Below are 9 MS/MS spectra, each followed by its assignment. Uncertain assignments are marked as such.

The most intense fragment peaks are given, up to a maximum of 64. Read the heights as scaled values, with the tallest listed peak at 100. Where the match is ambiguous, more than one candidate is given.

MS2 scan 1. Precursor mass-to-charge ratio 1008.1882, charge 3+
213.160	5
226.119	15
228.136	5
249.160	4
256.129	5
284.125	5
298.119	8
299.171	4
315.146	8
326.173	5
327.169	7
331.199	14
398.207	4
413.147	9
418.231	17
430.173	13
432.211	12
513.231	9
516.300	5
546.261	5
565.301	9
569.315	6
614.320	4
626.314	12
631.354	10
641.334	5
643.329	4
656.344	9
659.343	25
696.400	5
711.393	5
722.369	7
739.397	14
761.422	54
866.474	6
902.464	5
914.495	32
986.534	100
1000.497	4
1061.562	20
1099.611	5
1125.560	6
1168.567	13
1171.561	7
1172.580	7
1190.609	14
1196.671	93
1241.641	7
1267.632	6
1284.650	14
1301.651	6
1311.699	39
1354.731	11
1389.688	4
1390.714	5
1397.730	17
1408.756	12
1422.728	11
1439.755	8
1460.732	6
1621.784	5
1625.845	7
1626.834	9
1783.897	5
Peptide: YIGPEVPK(carb)EDLIWQDPLPQPVFSPSK
Reliability: fairly confident, 85%
Cleavages seen: 13 of 25
Precursor neutral mass: 3021.543 Da
Explained peaks:
- 331.199: y3
- 418.231: y4
- 565.301: y5
- 761.422: y7
- 986.534: y9
- 1099.611: y10
- 1196.671: y11
- 1311.699: y12
- 1439.755: y13
- 1625.845: y14
- 659.343: b6
- 1171.561: b10
- 1284.650: b11
- 1397.730: b12
- 1422.728: y13-NH3
- 641.334: b6-H2O
- 1267.632: b11-NH3
- 249.160: a2
- 226.119: internal-PQ
- 284.125: internal-GPE
- 315.146: internal-WQ
- 326.173: internal-PEV
- 398.207: internal-PK(carb)E
- 430.173: internal-WQD
- 513.231: internal-PK(carb)ED
- 626.314: internal-PK(carb)EDL
- 656.344: internal-PQPVFS
- 739.397: internal-PK(carb)EDLI

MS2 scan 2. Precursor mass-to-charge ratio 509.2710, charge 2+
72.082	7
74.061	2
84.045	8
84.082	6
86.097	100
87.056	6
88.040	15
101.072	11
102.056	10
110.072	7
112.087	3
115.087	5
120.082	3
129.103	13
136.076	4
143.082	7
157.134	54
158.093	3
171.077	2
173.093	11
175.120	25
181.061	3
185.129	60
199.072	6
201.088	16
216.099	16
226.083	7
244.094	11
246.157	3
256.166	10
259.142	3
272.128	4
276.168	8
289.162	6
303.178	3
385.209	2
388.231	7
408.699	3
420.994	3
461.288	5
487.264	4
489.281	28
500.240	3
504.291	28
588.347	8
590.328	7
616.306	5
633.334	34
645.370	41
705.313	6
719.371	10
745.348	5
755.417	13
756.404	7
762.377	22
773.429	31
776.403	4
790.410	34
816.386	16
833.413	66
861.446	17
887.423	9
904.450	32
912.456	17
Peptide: IAAEEGK(carb)TR
Reliability: fairly confident, 90%
Cleavages seen: 7 of 8
Precursor neutral mass: 1016.527 Da
Explained peaks:
- 175.120: y1
- 276.168: y2
- 504.291: y4
- 633.334: y5
- 762.377: y6
- 833.413: y7
- 904.450: y8
- 185.129: b2
- 256.166: b3
- 385.209: b4
- 158.093: y1-NH3
- 259.142: y2-NH3
- 487.264: y4-NH3
- 616.306: y5-NH3
- 745.348: y6-NH3
- 816.386: y7-NH3
- 408.699: y7-NH3²⁺
- 887.423: y8-NH3
- 157.134: a2
- 115.087: internal-AA-CO
- 143.082: internal-AA
- 173.093: internal-AE-CO
- 201.088: internal-AE
- 74.061: immonium T
- 84.045: immonium E-H2O
- 86.097: immonium L/I
- 102.056: immonium E
- 112.087: immonium R-NH3

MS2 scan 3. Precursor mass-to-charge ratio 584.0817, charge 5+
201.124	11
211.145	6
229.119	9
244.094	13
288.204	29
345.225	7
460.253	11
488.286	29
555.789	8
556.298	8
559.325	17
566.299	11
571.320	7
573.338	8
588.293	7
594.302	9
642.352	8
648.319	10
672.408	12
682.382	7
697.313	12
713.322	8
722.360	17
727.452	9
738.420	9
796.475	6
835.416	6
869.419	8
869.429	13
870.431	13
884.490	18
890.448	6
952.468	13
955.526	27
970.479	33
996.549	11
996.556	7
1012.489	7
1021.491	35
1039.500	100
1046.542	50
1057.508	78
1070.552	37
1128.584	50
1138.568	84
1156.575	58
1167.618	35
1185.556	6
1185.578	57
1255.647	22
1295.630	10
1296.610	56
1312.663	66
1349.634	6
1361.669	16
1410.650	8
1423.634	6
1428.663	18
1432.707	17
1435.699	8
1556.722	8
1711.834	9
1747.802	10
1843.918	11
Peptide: no peptide assigned
Precursor neutral mass: 2915.372 Da

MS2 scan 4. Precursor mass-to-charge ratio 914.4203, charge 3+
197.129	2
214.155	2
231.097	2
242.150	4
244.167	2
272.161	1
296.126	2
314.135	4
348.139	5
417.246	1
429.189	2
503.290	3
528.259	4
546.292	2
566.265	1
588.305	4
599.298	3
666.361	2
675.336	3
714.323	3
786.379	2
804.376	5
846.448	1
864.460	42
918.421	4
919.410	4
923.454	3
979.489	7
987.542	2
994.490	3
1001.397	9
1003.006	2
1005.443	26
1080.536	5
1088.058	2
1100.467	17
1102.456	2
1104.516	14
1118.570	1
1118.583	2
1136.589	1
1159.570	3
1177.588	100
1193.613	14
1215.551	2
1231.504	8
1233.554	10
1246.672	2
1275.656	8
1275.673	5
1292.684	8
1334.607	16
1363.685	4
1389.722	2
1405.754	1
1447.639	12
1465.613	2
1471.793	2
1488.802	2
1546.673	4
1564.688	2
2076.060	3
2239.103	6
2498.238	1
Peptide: GHAYVADN(deam)GDVMFSVPTDPTYGALSR
Reliability: fairly confident, 95%
Cleavages seen: 15 of 25
Precursor neutral mass: 2740.239 Da
Explained peaks:
- 503.290: y5
- 666.361: y6
- 864.460: y8
- 979.489: y9
- 1080.536: y10
- 1177.588: y11
- 1363.685: y13
- 429.189: b4
- 528.259: b5
- 599.298: b6
- 714.323: b7
- 1001.397: b10
- 1100.467: b11
- 1231.504: b12
- 1465.613: b14
- 1564.688: b15
- 846.448: y8-H2O
- 1159.570: y11-H2O
- 1546.673: b15-H2O
- 197.129: internal-VP
- 242.150: internal-GAL
- 272.161: internal-ALS
- 296.126: internal-PTD-H2O
- 314.135: internal-PTD

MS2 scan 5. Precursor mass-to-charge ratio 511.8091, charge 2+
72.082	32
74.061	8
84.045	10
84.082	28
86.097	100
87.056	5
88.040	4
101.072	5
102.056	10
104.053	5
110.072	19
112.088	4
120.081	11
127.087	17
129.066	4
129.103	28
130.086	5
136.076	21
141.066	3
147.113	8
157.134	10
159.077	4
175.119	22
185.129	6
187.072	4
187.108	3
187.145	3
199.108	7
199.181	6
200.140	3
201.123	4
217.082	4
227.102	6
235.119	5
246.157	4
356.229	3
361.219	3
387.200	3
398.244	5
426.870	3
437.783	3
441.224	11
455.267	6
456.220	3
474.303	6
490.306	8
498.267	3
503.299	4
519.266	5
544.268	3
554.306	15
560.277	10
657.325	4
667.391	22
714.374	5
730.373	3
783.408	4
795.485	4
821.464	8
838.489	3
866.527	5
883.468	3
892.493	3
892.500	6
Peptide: IAK(carb)LLHER
Reliability: fairly confident, 90%
Cleavages seen: 6 of 7
Precursor neutral mass: 1021.604 Da
Explained peaks:
- 175.119: y1
- 441.224: y3
- 554.306: y4
- 667.391: y5
- 838.489: y6
- 455.267: y7²⁺
- 185.129: b2
- 356.229: b3
- 821.464: y6-NH3
- 892.500: y7-NH3
- 157.134: a2
- 503.299: precursor-NH3²⁺
- 84.045: immonium E-H2O
- 86.097: immonium L/I
- 102.056: immonium E
- 110.072: immonium H
- 112.088: immonium R-NH3

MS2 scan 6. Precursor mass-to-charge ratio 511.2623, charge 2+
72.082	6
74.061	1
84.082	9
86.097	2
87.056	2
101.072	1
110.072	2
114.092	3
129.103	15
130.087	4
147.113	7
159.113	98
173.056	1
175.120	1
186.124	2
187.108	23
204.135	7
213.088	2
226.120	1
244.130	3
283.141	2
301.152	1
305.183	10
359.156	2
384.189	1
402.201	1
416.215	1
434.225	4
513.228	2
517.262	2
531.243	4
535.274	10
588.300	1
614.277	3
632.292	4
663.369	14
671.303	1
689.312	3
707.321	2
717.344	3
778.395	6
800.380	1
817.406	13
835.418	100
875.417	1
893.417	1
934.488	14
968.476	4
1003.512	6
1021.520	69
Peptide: SVGDKTETGK
Reliability: confident, 99%
Cleavages seen: 9 of 9
Precursor neutral mass: 1020.510 Da
Cleavage: one end was not made by the enzyme
Explained peaks:
- 147.113: y1
- 204.135: y2
- 305.183: y3
- 434.225: y4
- 535.274: y5
- 663.369: y6
- 778.395: y7
- 835.418: y8
- 934.488: y9
- 187.108: b2
- 244.130: b3
- 359.156: b4
- 588.300: b6
- 717.344: b7
- 875.417: b9
- 129.103: y1-H2O
- 130.087: y1-NH3
- 186.124: y2-H2O
- 416.215: y4-H2O
- 517.262: y5-H2O
- 817.406: y8-H2O
- 226.120: b3-H2O
- 800.380: b8-H2O
- 159.113: a2
- 1021.520: precursor
- 173.056: internal-GD
- 301.152: internal-GDK
- 402.201: internal-GDKT
- 72.082: immonium V
- 74.061: immonium T
- 84.082: immonium K-NH3

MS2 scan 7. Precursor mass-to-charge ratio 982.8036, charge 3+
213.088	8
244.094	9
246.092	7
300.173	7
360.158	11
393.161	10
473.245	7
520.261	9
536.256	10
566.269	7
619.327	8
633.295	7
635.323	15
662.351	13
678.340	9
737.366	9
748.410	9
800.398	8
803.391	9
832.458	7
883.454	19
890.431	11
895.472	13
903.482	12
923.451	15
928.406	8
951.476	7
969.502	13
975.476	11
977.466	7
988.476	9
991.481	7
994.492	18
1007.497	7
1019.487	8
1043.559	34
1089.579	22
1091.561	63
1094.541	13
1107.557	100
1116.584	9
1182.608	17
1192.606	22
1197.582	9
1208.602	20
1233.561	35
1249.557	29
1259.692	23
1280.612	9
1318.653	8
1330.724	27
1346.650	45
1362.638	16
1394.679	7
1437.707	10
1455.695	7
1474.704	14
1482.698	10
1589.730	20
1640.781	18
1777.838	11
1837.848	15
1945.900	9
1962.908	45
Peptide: NMFIRPTDEELQDFTPDFIVM(ox)NGAK with an M+2 precursor
Reliability: confident, 99%
Cleavages seen: 14 of 24
Precursor neutral mass: 2945.389 Da (M+2 peak)
Explained peaks:
- 536.256: y5
- 635.323: y6
- 748.410: y7
- 895.472: y8
- 1107.557: y10
- 1208.602: y11
- 678.340: y12²⁺
- 246.092: b2
- 393.161: b3
- 662.351: b5
- 975.476: b8
- 1233.561: b10
- 1346.650: b11
- 1474.704: b12
- 1589.730: b13
- 1837.848: b15
- 1043.559: y10-CH4SO
- 1318.653: a11
- 360.158: internal-PDF
- 473.245: internal-PDFI

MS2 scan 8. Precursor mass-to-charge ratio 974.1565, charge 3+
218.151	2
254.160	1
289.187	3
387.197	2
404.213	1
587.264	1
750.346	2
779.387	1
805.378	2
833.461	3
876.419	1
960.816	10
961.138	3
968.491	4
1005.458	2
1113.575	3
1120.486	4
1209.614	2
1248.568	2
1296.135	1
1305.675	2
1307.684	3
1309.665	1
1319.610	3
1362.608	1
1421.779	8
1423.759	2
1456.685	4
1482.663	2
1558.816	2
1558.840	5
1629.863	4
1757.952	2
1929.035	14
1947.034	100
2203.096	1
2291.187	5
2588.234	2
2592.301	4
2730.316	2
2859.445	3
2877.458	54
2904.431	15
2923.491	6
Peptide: LGDSVDGQRPLAVIHAK(carb)DEASWQDAAK
Reliability: fairly confident, 90%
Cleavages seen: 13 of 26
Precursor neutral mass: 2919.448 Da
Explained peaks:
- 218.151: y2
- 289.187: y3
- 404.213: y4
- 805.378: y7
- 876.419: y8
- 1005.458: y9
- 1120.486: y10
- 1362.608: y12
- 750.346: y13²⁺
- 587.264: b6
- 1209.614: b12
- 1421.779: b14
- 1558.840: b15
- 1629.863: b16
- 2203.096: b21
- 1482.663: y13-NH3
- 1309.665: y24-NH3²⁺
- 968.491: precursor-NH3³⁺

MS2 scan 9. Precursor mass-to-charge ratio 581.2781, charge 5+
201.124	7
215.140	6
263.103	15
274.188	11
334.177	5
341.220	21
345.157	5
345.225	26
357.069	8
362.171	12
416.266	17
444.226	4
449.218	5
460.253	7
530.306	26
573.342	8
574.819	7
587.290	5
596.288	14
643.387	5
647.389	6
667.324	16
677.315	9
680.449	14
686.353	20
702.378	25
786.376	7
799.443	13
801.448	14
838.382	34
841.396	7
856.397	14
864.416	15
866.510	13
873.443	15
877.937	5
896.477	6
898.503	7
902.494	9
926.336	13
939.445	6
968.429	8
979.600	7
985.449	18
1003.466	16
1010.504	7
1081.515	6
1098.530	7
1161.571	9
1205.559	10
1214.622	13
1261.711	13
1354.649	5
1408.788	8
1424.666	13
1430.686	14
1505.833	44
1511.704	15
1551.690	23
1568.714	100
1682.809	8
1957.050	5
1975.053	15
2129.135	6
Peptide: ELSHFANGFLIGSAMM(cam)EHDDLNAAVR
Reliability: doubtful, 20%
Next best: ELSHFANGFLIGSAM(cam)MEHDDLNAAVR - doubtful, 15%
The site of the modification is ambiguous.
Precursor neutral mass: 2901.354 Da
Explained peaks for the leading candidate:
- 274.188: y2
- 345.225: y3
- 416.266: y4
- 530.306: y5
- 643.387: y6
- 873.443: y8
- 1010.504: y9
- 856.397: b8
- 1003.466: b9
- 677.315: b18³⁺
- 449.218: b4-H2O
- 667.324: b6-H2O
- 838.382: b8-H2O
- 985.449: b9-H2O
- 1098.530: b10-H2O
- 215.140: a2

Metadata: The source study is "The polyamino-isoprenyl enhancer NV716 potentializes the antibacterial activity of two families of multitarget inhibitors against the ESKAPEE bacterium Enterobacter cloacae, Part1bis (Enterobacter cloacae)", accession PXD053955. The sample was obtained from Enterobacter cloacae. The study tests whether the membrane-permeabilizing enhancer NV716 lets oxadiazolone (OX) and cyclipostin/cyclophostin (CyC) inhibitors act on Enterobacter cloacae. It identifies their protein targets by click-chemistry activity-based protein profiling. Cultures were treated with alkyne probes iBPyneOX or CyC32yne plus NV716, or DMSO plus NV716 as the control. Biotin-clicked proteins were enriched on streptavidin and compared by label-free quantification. For digestion, trypsin was used. Spectra were acquired on Q Exactive Plus. Peaks come from MaxQuant's processed lists, in which most multiply charged fragments are given as 1+.